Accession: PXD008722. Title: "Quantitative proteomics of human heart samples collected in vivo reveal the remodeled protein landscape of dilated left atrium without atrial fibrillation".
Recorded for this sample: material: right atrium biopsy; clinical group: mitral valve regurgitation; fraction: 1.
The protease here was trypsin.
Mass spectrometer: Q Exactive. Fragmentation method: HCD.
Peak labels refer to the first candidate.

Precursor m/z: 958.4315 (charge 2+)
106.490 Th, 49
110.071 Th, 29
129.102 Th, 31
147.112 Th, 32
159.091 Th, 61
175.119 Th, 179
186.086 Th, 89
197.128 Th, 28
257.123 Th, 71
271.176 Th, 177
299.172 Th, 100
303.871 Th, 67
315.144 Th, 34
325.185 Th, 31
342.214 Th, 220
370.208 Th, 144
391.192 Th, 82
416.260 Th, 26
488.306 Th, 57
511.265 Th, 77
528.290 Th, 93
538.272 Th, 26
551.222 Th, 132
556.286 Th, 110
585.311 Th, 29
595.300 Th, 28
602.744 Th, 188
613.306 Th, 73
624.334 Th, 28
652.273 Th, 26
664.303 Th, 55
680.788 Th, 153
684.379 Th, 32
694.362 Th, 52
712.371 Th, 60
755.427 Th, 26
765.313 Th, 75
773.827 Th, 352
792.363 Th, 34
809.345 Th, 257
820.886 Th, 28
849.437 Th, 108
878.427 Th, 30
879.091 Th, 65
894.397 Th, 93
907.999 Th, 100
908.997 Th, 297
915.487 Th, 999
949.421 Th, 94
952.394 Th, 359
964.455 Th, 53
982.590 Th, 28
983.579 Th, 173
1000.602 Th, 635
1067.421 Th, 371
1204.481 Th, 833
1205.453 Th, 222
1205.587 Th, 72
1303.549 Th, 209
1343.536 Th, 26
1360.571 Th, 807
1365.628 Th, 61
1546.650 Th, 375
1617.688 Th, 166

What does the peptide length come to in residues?
Length: 17 residues.

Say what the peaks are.
175.12	y1
391.19	y3
551.22	y4
664.30	y5
792.36	y6
952.39	y7
1067.42	y8
1204.48	y9
602.74	y9^2+
1303.55	y10
652.27	y10^2+
1360.57	y11
680.79	y11^2+
1546.65	y12
773.83	y12^2+
1617.69	y13
809.35	y13^2+
894.40	y15^2+
186.09	b3
299.17	b4
370.21	b5
556.29	b6
613.31	b7
712.37	b8
849.44	b9
964.46	b10
1365.63	b13
1343.54	y11-NH3
765.31	y12-NH3^2+
538.27	b6-H2O
595.30	b7-H2O
694.36	b8-H2O
271.18	a4
342.21	a5
528.29	a6
585.31	a7
684.38	a8
949.42	precursor-H2O^2+
315.14	internal AWG
110.07	imm H
159.09	imm W

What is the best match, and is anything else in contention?
GAGLAWGVHDC[Carbamidomethyl]QLC[Carbamidomethyl]SER
How sure: very strong, 99%
Other contenders: nothing close

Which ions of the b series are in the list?
b3, b4, b5, b6, b7, b8, b9, b10 and b13.

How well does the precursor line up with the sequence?
Calculated m/z: 958.4305; error: +1.0 ppm.